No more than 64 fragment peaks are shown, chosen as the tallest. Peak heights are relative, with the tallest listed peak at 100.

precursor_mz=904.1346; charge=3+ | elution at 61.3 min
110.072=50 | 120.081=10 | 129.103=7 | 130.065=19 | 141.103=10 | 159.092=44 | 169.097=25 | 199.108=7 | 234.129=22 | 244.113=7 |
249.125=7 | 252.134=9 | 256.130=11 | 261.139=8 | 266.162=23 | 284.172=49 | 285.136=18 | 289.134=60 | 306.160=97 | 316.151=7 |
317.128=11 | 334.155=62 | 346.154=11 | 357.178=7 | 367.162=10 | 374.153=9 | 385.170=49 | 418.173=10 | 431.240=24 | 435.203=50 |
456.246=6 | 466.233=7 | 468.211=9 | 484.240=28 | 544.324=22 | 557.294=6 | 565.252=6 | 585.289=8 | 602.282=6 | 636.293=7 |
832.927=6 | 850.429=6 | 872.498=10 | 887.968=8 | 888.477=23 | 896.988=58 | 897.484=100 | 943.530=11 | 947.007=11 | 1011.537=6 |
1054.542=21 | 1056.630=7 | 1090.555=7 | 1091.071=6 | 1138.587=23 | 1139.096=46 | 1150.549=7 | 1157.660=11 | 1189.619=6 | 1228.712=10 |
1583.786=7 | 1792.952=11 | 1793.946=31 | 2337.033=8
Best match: WFTPASEVPLC[+57.0215]GHATLASAAVLFHK - 99%
PTMs: carbamidomethylation on C11; Formula: C126H188N32O33S; Calculated mass: 2709.3737 Da; Mass error: +3.0 ppm; Share of listed intensity explained: 76%; Bonds covered: 12 of 24; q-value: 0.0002; Organism: Homo sapiens; Measured neutral mass: 2709.382 Da; Order taken from the database: W1-F2, P4-A5, S6-V8, P9-H13, S18-V21, H24-K25
Interpreted peaks: 110.072: Imm-H, 120.081: Imm-F, 129.103: y1-H2O, 141.103: internal PA-CO, 159.092: Imm-W, 169.097: internal PA, 199.108: internal TP, 249.125: internal FT, 256.130: internal PAS, 266.162: y2-H2O, 284.172: y2, 285.136: internal FH, 306.160: a2, 316.151: internal SEV, 334.155: b2, 357.178: internal TPAS, 385.170: internal PASE, 431.240: y3, 435.203: b3, 484.240: internal PASEV, 544.324: y4, 565.252: internal PLC[+57.0215]GH, 585.289: b5-H2O, 636.293: internal PLC[+57.0215]GHA, 872.498: y8, 887.968: y17-H2O^2, 888.477: y17-NH3^2, 896.988: y17^2, 897.484: y17^2 iso1, 943.530: y9, 1054.542: y20^2, 1056.630: y10, 1138.587: y22^2, 1139.096: y22^2 iso1, 1157.660: y11, 1228.712: y12, 1792.952: y17

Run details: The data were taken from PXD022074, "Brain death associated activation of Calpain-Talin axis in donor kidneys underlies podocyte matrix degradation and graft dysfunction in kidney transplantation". The sample analysed here came from Homo sapiens. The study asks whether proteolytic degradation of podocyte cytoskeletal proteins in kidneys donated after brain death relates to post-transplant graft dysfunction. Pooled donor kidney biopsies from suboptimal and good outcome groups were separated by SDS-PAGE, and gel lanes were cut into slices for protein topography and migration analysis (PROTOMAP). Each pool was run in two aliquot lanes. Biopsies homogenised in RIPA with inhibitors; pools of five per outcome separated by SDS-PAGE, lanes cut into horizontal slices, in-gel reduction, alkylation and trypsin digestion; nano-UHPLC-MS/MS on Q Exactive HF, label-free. Sample details: run type: fraction series; material: kidney cortex biopsy, pooled; fraction: gel slice 17. Digested with trypsin. MS used: Q Exactive HF.